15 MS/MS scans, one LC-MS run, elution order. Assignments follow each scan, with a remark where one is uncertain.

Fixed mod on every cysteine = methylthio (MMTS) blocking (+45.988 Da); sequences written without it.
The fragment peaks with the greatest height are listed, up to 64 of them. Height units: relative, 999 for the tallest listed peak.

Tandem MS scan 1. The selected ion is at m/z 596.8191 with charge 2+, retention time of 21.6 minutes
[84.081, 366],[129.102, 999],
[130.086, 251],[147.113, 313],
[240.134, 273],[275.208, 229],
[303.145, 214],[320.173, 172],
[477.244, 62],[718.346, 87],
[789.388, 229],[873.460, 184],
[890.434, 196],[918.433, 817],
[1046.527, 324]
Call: YRPETAAEKK
Posterior probability: 0.99
Other candidates: nothing close
Modified residues: none
Precursor error: -1.0 ppm
Neutral mass: 1191.624 Da
Order not fixed by the main ion series: Y1-R2, P3-A6
Annotation:
129.102 → y1-H2O
918.433 → b8
84.081 → imm(K-NH3)
1046.527 → b9
147.113 → y1
130.086 → y1-NH3
789.388 → b7
275.208 → y2
303.145 → b2-NH3
890.434 → a8
873.460 → y8
320.173 → b2
718.346 → b6

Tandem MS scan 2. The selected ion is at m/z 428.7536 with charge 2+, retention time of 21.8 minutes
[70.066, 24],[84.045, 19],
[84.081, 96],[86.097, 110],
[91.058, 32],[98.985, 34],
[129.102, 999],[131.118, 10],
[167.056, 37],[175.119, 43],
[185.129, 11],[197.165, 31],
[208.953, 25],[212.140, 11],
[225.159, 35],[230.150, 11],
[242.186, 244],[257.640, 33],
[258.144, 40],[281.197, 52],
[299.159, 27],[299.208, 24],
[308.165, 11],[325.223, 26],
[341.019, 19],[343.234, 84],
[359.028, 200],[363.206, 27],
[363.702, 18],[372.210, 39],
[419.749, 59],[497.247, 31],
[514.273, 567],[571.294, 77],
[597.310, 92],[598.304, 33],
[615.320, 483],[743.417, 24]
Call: LKTPQNR
Posterior probability: 0.99
Other candidates: nothing close
Modified residues: none
Precursor error: -0.0 ppm
Neutral mass: 855.493 Da
Order not fixed by the main ion series: P4-N6
Annotation:
514.273 → y4
615.320 → y5
242.186 → b2
86.097 → imm(L/I)
84.081 → imm(K-NH3)
597.310 → y5-H2O
343.234 → b3
419.749 → p-H2O++
175.119 → y1
372.210 → y6++
225.159 → b2-NH3
257.640 → y4++
497.247 → y4-NH3
299.159 → y5-H2O++
363.206 → y6-H2O++
325.223 → b3-H2O
70.066 → imm(P)
743.417 → y6
84.045 → imm(Q-NH3)
363.702 → y6-NH3++
212.140 → int(KT-H2O)
308.165 → y5++
230.150 → int(KT)

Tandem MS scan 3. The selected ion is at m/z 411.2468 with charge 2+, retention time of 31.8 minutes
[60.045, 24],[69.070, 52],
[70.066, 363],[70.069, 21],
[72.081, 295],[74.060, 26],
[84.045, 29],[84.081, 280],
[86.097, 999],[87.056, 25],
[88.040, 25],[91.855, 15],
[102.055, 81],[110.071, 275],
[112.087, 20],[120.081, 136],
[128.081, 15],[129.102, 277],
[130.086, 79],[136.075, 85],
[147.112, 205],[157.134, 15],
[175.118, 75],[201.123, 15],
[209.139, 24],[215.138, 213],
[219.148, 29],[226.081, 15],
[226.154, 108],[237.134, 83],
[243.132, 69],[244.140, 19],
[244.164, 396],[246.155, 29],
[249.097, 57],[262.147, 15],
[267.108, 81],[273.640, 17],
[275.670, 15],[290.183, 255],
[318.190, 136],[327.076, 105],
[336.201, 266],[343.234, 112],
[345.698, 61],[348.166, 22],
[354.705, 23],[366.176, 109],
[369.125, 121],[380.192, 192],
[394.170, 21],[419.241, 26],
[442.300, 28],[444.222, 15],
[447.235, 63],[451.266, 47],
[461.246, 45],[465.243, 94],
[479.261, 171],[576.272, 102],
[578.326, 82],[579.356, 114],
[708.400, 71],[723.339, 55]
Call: IEHVVPK
Posterior probability: 0.99
Other candidates: nothing close
Modified residues: none
Precursor error: -2.0 ppm
Neutral mass: 820.479 Da
Order not fixed by the main ion series: none
Annotation:
86.097 → imm(L/I)
244.164 → y2
70.066 → imm(P)
72.081 → imm(V)
84.081 → imm(K-NH3)
129.102 → y1-H2O
110.071 → imm(H)
336.201 → int(HVV)
290.183 → y5++
215.138 → a2
147.112 → y1
380.192 → b3
479.261 → b4
579.356 → y5
343.234 → y3
366.176 → int(EHV)
226.154 → y2-H2O
465.243 → int(EHVV)
237.134 → int(HV)
578.326 → b5
267.108 → int(EH)
102.055 → imm(E)
130.086 → y1-NH3
708.400 → y6
243.132 → b2
345.698 → y6-H2O++
249.097 → int(EH-H2O)
451.266 → a4
461.246 → b4-H2O
84.045 → imm(E-H2O)
442.300 → y4
209.139 → int(HV-CO)
354.705 → y6++
348.166 → int(EHV-H2O)

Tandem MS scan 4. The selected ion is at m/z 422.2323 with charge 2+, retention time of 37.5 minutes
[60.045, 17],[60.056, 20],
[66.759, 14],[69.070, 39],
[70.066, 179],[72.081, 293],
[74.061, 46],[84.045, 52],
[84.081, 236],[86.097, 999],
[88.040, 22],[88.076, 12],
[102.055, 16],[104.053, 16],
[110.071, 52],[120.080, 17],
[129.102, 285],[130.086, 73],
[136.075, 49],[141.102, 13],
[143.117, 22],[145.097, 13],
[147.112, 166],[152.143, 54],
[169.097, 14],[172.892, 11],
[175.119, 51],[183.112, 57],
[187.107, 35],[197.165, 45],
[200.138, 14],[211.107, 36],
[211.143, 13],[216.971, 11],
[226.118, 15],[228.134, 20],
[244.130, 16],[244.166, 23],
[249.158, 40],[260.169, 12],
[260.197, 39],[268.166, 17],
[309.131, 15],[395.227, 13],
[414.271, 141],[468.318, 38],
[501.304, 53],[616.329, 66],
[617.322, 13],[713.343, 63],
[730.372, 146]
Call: INDSPGLK
Posterior probability: 0.99
Other candidates: nothing close
Modified residues: none
Precursor error: +0.3 ppm
Neutral mass: 842.450 Da
Order not fixed by the main ion series: P5-G6
Annotation:
86.097 → imm(L/I)
129.102 → y1-H2O
84.081 → imm(K-NH3)
70.066 → imm(P)
147.112 → y1
730.372 → y7
414.271 → y4
130.086 → y1-NH3
616.329 → y6
713.343 → y7-NH3
501.304 → y5
260.197 → y2
211.107 → b2-NH3
88.040 → imm(D)
228.134 → b2
268.166 → int(PGL)
60.045 → imm(S)
200.138 → a2

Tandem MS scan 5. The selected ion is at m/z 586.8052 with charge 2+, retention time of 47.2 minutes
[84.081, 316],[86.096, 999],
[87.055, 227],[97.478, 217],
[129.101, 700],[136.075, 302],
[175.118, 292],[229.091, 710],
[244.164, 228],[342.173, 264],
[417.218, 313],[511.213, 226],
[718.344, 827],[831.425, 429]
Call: NNLITGGQEAR
Posterior probability: 0.90
Other candidates: nothing close
Modified residues: none
Precursor error: +1.1 ppm
Neutral mass: 1171.596 Da
Order not fixed by the main ion series: T5-A10
Annotation:
86.096 → imm(L/I)
718.344 → y7
229.091 → b2
831.425 → y8
175.118 → y1
342.173 → b3
87.055 → a1

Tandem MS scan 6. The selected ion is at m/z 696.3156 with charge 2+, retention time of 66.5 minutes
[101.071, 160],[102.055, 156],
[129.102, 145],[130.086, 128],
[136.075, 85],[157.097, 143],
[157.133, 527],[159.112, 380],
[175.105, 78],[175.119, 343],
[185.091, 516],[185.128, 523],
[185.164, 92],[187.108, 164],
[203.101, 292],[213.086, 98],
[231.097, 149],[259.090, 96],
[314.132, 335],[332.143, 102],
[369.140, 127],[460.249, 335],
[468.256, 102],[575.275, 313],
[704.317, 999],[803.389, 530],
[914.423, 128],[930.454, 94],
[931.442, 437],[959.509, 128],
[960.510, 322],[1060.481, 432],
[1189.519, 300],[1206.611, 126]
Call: TTENDSPNKEEK
Posterior probability: 0.60
Other candidates: nothing close
Neutral mass: 1390.617 Da
Annotation:
185.091 → b2-H2O
1060.481 → y9
314.132 → b3-H2O
1189.519 → y10
203.101 → b2
102.055 → imm(E)
129.102 → y1-H2O
130.086 → y1-NH3
332.143 → b3
175.105 → a2

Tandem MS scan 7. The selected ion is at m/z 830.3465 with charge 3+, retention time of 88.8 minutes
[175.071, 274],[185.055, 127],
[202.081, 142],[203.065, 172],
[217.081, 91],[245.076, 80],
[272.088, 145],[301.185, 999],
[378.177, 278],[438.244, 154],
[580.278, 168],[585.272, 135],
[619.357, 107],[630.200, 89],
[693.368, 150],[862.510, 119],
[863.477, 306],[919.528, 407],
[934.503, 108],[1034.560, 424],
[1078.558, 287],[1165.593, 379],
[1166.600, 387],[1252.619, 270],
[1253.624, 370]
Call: DSSNSEDSEDEEMDGPTLLHPGK
Posterior probability: 0.90
Other candidates: nothing close
Modified residues: none
Precursor error: -0.3 ppm
Neutral mass: 2488.018 Da
Order not fixed by the main ion series: D1-S2, S3-E12, P16-L19, P21-K23
Annotation:
301.185 → y3
1034.560 → y10
919.528 → y9
1166.600 → y11 isotope
1165.593 → y11
175.071 → a2
203.065 → b2
438.244 → y4
272.088 → b3-H2O
202.081 → int(SN)
185.055 → b2-H2O
862.510 → y8
217.081 → int(SE)
245.076 → int(ED)

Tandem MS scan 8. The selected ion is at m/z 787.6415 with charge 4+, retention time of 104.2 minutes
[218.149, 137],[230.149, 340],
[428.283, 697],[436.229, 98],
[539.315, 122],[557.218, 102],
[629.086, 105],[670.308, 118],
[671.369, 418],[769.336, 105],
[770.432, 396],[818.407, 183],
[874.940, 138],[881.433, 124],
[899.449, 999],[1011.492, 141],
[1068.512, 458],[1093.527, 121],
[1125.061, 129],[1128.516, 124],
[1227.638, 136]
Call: TKSPEENIINGSEIGVDHGEAAEVNEPLAK
Posterior probability: 0.90
Other candidates: nothing close
Modified residues: none
Precursor error: +0.0 ppm
Neutral mass: 3146.537 Da
Order not fixed by the main ion series: T1-K2, S3-I8, G11-E13, G15-H18, G19-E23, N25-E26, P27-L28, A29-K30
Annotation:
899.449 → b8
428.283 → y4
1068.512 → y21++
671.369 → y6
770.432 → y7
230.149 → b2
818.407 → y16++
1011.492 → y20++
874.940 → y17++
218.149 → y2
1227.638 → y12
1125.061 → y22++
881.433 → b8-H2O
539.315 → y5-H2O
769.336 → b7-NH3

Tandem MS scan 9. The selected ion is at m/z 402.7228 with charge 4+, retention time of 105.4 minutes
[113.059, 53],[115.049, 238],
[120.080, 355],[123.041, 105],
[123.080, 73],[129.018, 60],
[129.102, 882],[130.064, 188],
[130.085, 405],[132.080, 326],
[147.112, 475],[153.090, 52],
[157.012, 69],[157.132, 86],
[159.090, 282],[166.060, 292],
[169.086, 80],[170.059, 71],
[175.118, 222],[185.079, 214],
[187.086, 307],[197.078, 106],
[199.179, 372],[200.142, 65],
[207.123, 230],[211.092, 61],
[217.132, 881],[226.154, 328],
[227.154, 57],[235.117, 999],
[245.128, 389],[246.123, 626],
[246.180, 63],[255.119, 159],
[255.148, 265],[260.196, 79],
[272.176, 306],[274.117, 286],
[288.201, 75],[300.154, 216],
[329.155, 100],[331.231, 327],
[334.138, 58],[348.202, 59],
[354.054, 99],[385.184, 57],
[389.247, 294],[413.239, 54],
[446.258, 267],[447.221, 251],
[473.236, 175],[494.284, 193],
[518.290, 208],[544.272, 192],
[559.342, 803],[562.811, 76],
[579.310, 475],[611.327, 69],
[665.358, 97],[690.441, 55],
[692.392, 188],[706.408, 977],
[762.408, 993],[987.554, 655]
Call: SWLPHPKPFETLR
Posterior probability: 0.99
Other candidates: nothing close
Modified residues: none
Precursor error: +0.1 ppm
Neutral mass: 1606.862 Da
Order not fixed by the main ion series: S1-W2, L3-P4, P6-K7
Annotation:
762.408 → y6
987.554 → y8
246.123 → a2
120.080 → imm(F)
389.247 → y3
274.117 → b2
159.090 → imm(W)
175.118 → y1
518.290 → y4
494.284 → y8++
665.358 → y5
562.811 → y9++
288.201 → y2
348.202 → int(LPH)

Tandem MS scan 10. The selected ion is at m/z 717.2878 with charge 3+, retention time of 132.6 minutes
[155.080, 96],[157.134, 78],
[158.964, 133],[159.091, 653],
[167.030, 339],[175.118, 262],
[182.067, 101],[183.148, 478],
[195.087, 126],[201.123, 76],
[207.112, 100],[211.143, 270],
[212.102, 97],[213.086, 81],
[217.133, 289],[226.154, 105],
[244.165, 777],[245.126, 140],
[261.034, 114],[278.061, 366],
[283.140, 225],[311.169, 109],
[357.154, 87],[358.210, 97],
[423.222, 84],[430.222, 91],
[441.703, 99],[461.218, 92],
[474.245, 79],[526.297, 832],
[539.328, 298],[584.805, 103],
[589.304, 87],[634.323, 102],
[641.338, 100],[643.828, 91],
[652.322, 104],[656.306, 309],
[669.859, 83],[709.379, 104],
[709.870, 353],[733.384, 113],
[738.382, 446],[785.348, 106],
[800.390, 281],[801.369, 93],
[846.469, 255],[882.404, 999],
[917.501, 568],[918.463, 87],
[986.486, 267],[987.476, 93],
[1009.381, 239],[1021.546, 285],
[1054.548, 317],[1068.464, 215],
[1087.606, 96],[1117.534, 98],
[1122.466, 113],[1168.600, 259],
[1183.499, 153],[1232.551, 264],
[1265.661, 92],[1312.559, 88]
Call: CQWSTWEDWPEGAESHR
Posterior probability: 0.90
Other candidates: nothing close
Modified residues: only the fixed ones
Precursor error: -0.1 ppm
Neutral mass: 2148.842 Da
Order not fixed by the main ion series: C1-Q2, W3-W6, G12-H16
Annotation:
882.404 → y8
159.091 → imm(W)
278.061 → b2
656.306 → y6
175.118 → y1
1068.464 → y9
1183.499 → y10
261.034 → b2-NH3
785.348 → y7
441.703 → y8++
1312.559 → y11

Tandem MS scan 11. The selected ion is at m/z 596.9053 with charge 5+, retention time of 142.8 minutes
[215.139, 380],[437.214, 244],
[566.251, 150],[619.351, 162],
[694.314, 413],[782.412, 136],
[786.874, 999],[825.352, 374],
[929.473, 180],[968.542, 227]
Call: KLANHGQAILCTIHQPSAILMQEFDR
Posterior probability: 0.60
Other candidates: nothing close
Neutral mass: 2979.490 Da
Annotation:
694.314 → y5
825.352 → y6
437.214 → y3
566.251 → y4

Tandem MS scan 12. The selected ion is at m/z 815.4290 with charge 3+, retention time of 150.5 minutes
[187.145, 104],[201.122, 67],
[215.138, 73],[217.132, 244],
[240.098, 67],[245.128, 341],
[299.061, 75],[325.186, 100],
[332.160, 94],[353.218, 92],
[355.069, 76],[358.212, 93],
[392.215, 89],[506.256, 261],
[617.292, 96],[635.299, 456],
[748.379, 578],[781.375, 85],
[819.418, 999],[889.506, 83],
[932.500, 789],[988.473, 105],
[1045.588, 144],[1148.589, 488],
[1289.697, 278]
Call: LTQSTSYVSTSPFIIAIENSGTK
Posterior probability: 0.90
Other candidates: nothing close
Modified residues: none
Precursor error: +6.9 ppm
Neutral mass: 2443.265 Da
Order not fixed by the main ion series: L1-T2, Q3-Y7, V8-S11, P12-F13, S20-K23
Annotation:
819.418 → y8
932.500 → y9
748.379 → y7
635.299 → y6
245.128 → int(PF)
1289.697 → y12
506.256 → y5
217.132 → int(PF-CO)
1045.588 → y10
187.145 → a2
325.186 → b3-H2O
617.292 → y6-H2O
332.160 → int(SPF)
358.212 → int(PFI)
392.215 → y4
781.375 → b7
215.138 → b2

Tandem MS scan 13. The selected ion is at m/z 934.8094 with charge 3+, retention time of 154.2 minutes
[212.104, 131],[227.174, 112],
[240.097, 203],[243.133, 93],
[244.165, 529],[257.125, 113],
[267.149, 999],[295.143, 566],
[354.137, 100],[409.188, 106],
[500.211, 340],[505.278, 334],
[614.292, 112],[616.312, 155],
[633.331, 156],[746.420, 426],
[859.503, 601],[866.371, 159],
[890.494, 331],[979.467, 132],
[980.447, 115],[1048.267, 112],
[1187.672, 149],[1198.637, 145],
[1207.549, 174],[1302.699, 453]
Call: FFNPSSTHNNQLIDTNILLQNFPK
Posterior probability: 0.90
Other candidates: nothing close
Modified residues: none
Precursor error: -2.6 ppm
Neutral mass: 2801.406 Da
Order not fixed by the main ion series: P4-I13, T15-I17, N21-F22, P23-K24
Annotation:
267.149 → a2
859.503 → y7
295.143 → b2
244.165 → y2
1302.699 → y11
746.420 → y6
505.278 → y4
633.331 → y5
616.312 → y5-NH3
1187.672 → y10
212.104 → int(NP)
227.174 → int(LI)
409.188 → b3

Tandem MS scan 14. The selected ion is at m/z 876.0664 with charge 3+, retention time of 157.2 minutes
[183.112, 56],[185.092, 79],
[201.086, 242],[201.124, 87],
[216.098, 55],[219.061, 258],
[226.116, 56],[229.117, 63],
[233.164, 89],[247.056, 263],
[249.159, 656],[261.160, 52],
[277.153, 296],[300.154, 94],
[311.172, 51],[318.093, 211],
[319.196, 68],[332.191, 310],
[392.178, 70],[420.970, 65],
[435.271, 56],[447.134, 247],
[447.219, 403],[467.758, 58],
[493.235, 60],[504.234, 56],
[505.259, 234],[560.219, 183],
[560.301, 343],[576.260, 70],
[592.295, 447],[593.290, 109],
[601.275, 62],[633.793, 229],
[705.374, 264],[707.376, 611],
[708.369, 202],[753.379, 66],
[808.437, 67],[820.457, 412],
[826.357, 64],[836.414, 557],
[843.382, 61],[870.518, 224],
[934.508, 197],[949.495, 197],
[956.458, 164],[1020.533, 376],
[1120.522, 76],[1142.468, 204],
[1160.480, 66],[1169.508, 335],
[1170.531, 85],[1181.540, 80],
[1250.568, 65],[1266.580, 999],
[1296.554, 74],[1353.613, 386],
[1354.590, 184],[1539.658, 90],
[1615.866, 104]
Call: YLDTTSSM(+15.99)TGSLSPCAELFIDGQK
Posterior probability: 0.99
Other candidates: nothing close
Modified residues: oxidation on M8
Precursor error: +4.8 ppm
Neutral mass: 2625.177 Da
Order not fixed by the main ion series: Y1-L2, T4-S11, P14-C15, G22-K24
Annotation:
1266.580 → y11
249.159 → a2
707.376 → y6
820.457 → y7
447.219 → y4
1353.613 → y12
1020.533 → y9
560.301 → y5
332.191 → y3
277.153 → b2
247.056 → int(PC)
219.061 → int(PC-CO)
447.134 → int(PCAE)
201.086 → int(AE)
633.793 → y11++
318.093 → int(PCA)
1142.468 → b11-H2O
949.495 → y8
560.219 → int(PCAEL)
233.164 → int(LF-CO)
201.124 → int(SL)
185.092 → int(SP)
392.178 → b3
576.260 → b5-H2O
1160.480 → b11
229.117 → int(LD)
183.112 → int(SL-H2O)
261.160 → int(LF)

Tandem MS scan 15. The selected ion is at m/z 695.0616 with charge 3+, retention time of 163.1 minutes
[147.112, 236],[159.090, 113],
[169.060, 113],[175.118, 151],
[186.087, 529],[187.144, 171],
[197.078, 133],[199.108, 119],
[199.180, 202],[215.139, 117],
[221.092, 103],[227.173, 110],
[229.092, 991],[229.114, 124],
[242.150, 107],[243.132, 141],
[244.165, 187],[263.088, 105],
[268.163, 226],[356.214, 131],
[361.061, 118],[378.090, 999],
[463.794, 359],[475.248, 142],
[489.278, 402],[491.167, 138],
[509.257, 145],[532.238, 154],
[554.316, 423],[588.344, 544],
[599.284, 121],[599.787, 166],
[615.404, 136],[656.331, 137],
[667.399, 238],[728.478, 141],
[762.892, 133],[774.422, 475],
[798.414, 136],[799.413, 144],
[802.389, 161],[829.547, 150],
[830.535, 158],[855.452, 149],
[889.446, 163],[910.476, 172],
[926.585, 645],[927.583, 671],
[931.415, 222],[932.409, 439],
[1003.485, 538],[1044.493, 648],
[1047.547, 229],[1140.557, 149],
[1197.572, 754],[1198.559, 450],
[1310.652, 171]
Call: YGIETHTEILPTLLEIIK
Posterior probability: 0.99
Other candidates: nothing close
Modified residues: none
Precursor error: +0.8 ppm
Neutral mass: 2082.163 Da
Order not fixed by the main ion series: Y1-G2, I3-T7, L14-E15
Annotation:
927.583 → y8 isotope
1044.493 → b9
926.585 → y8
463.794 → y8++
147.112 → y1
931.415 → b8
187.144 → y3++
802.389 → b7
829.547 → y7
728.478 → y6
615.404 → y5
221.092 → b2

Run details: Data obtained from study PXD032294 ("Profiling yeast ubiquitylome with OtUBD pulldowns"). Organism: Saccharomyces cerevisiae. Sample details: material: whole cell lysate, affinity pulldown eluate; medium: YPD; time: mid-exponential phase. Cleaved with trypsin. Acquisition was done on Q Exactive.